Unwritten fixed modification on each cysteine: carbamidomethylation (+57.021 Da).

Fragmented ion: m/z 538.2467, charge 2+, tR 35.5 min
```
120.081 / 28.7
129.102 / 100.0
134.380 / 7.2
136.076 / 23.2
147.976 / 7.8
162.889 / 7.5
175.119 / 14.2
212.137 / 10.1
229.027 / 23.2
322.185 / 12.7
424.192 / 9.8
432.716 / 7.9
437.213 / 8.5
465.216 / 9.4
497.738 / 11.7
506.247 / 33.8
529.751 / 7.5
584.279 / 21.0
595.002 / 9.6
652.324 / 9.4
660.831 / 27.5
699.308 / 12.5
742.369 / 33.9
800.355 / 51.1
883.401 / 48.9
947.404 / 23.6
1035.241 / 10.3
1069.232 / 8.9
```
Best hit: KM[Oxidation]TDFDRF
Match probability: 0.99
Lower-ranked matches: n/a
Chemical formula: C47H70N12O15S
Monoisotopic mass: 1074.4804 Da
Mass error: -1.5 ppm
Backbone bonds with an ion: 5 of 7
Protein match: Large ribosomal subunit protein eL14 (RPL14, P50914)
Position in protein: 103-110
Organism: Homo sapiens
Neutral mass: 1074.479 Da
Identified fragments: 322.185 is y2 +RF; 437.213 is y3 +D; 584.279 is y4 +F; 699.308 is y5 +D; 800.355 is y6 +T; 212.137 is b2-CH4SO; 506.247 is prec-CH4SO++; 120.081 is imm. F

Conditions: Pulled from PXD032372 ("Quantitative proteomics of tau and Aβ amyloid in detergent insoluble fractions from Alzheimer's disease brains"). The sample was sourced from Homo sapiens. Recorded for this sample: material: frontal cortex; clinical group: Alzheimer's disease. Peptides were produced with Lys-N as the protease. Fragmentation by HCD; spectra measured on Orbitrap Eclipse.